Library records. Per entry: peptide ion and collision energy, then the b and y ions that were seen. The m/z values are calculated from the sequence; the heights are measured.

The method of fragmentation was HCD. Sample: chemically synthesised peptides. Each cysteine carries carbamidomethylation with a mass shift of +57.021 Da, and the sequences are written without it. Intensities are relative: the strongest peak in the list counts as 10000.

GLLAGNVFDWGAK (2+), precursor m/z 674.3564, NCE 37
147.113; 1262 y(1)
171.113; 5894 b(2)
218.150; 1339 y(2)
275.171; 4023 y(3)
284.197; 5249 b(3)
355.234; 315 b(4)
362.177; 699 y(6)^2
412.255; 80 b(5)
461.251; 10000 y(4)
497.243; 21 y(9)^2
526.298; 32 b(6)
576.278; 3188 y(5)
625.367; 88 b(7)
723.346; 3628 y(6)
822.414; 1226 y(7)
936.457; 640 y(8)
993.479; 2712 y(9)
1064.516; 2196 y(10)
1177.600; 285 y(11)

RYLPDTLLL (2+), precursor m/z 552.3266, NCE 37
132.102; 1254 y(1)
245.186; 2030 y(2)
320.172; 254 b(2)
323.171; 100 b(5)^2
373.695; 319 b(6)^2
433.256; 2010 b(3)
645.336; 7236 b(5)
746.383; 10000 b(6)
859.467; 7334 b(7)
972.551; 790 b(8)

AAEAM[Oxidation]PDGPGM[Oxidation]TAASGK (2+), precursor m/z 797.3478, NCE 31
143.081; 933 b(2)
272.124; 1764 b(3)
291.166; 1015 y(3)
343.161; 2734 b(4)
362.203; 658 y(4)
490.197; 2676 b(5)
534.288; 624 y(6)
552.753; 1534 y(12)^2
626.271; 859 y(13)^2
835.398; 787 y(9)
892.419; 1876 y(10)
1007.446; 930 y(11)
1104.499; 10000 y(12)

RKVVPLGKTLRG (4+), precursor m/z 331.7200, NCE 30
143.105; 396 b(2)^2
192.640; 1062 b(3)^2
223.640; 309 y(4)^2
232.140; 734 y(2)
242.174; 974 b(4)^2
281.180; 963 y(8)^3
285.203; 2605 b(2)
287.687; 735 y(5)^2
290.700; 287 b(5)^2
316.198; 891 y(6)^2
327.219; 3877 b(9)^3
345.224; 2397 y(3)
372.740; 2472 y(7)^2
384.272; 3362 b(3)
421.266; 4360 y(8)^2
446.272; 4836 y(4)
483.340; 1119 b(4)
574.367; 672 y(5)
631.389; 10000 y(6)
744.473; 4402 y(7)

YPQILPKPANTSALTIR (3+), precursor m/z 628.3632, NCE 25
175.119; 447 y(1)
261.123; 2979 b(2)
288.203; 208 y(2)
330.706; 88 y(6)^2
381.229; 240 y(7)^2
389.182; 1719 b(3)
389.251; 810 y(3)
469.279; 138 b(8)^2
502.266; 2660 b(4)
502.335; 1173 y(4)
504.797; 317 b(9)^2
522.296; 3639 y(10)^2
561.819; 164 b(10)^2
573.372; 1853 y(5)
586.343; 1083 y(11)^2
612.343; 357 b(11)^2
615.350; 2865 b(5)
634.870; 10000 y(12)^2
655.859; 236 b(12)^2
660.404; 2280 y(6)
691.412; 8808 y(13)^2
712.403; 106 b(6)
747.954; 6472 y(14)^2
761.452; 1064 y(7)
811.983; 6838 y(15)^2
840.498; 443 b(7)
860.509; 1227 y(16)^2
875.495; 1140 y(8)
946.532; 425 y(9)
1043.584; 2333 y(10)
1122.631; 110 b(10)
1171.679; 128 y(11)
1268.732; 489 y(12)